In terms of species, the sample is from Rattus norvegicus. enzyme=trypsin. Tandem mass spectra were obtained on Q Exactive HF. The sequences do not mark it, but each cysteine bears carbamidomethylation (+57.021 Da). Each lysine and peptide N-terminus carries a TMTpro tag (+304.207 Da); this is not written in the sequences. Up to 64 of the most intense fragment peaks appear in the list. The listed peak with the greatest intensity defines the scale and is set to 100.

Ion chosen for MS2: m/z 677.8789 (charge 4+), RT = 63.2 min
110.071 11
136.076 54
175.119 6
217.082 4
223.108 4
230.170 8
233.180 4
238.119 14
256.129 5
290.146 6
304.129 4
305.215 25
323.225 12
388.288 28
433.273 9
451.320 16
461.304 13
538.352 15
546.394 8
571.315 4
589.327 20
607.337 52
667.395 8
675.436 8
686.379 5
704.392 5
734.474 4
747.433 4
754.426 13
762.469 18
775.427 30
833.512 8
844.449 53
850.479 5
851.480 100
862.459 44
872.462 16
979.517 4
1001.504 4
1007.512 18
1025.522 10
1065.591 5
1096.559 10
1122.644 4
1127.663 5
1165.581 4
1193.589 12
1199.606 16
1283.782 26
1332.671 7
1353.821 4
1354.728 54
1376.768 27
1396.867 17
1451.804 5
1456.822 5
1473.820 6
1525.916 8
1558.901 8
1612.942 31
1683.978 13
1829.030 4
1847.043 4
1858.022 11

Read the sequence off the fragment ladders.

The precursor has m/z 677.8789 and charge 4+, which gives a neutral mass of 2707.486 Da.

y ladder, starting at 19.018 for water plus a proton, read from the C-terminus:
y1 451.320: +432.302 = K(+304.21)
y2 538.352: +87.032 = S
y3 667.395: +129.043 = E
y4 754.426: +87.031 = S
y5 851.480: +97.054 = P
y6 1283.782: +432.302 = K(+304.21)
y7 1396.867: +113.085 = L/I
y8 1525.916: +129.049 = E
y9 1612.942: +87.026 = S
y10 1683.978: +71.036 = A
y11 1847.043: +163.065 = Y
Mass difference, last y ion to MH+: 861.45 = a stretch of undetermined residues

b ladder, read from the N-terminal end, beginning with a proton (1.007):
b1 433.273: +432.266 = Q with the terminal +304.21
b3 607.337: +174.064 = possibly S + S
b4 704.392: +97.055 = P
b5 775.427: +71.035 = A
b6 862.459: +87.032 = S
b7 1025.522: +163.063 = Y
b8 1096.559: +71.037 = A
b 1858.022: +761.463 = a stretch of undetermined residues

Reading, N- to C-terminus: Q[gap 174.064]PASYASELKPSESK (unresolved stretches are given as masses). Each L may be isoleucine.

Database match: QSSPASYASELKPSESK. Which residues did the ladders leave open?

- SS: calculated 174.064, observed 174.064
The whole peptide comes to 2707.485 Da, against 2707.486 measured.

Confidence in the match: secure, 99%
Peak assignments: y5+ at 851.480; Y immonium at 136.076; b6-H2O+ at 844.449; b3+ at 607.337; b6+ at 862.459; y9+ at 1612.942; b5+ at 775.427; y6+ at 1283.782; cleaved tag at 305.215; b3-H2O+ at 589.327; internal SELK at 762.469; b7-H2O+ at 1007.512; y7+ at 1396.867; y1+ at 451.320; y2+ at 538.352; internal SPA-H2O at 238.119; y4+ at 754.426; y10+ at 1683.978; b12+ at 1858.022; b7+ at 1025.522; b8+ at 1096.559; b1+ at 433.273; y8+ at 1525.916; internal LK at 546.394; internal ELK at 675.436; y3+ at 667.395; internal SPA at 256.129; b4-H2O+ at 686.379; b4+ at 704.392; internal SE at 217.082; y11-H2O+ at 1829.030; b9-H2O+ at 1165.581; a5+ at 747.433; y11+ at 1847.043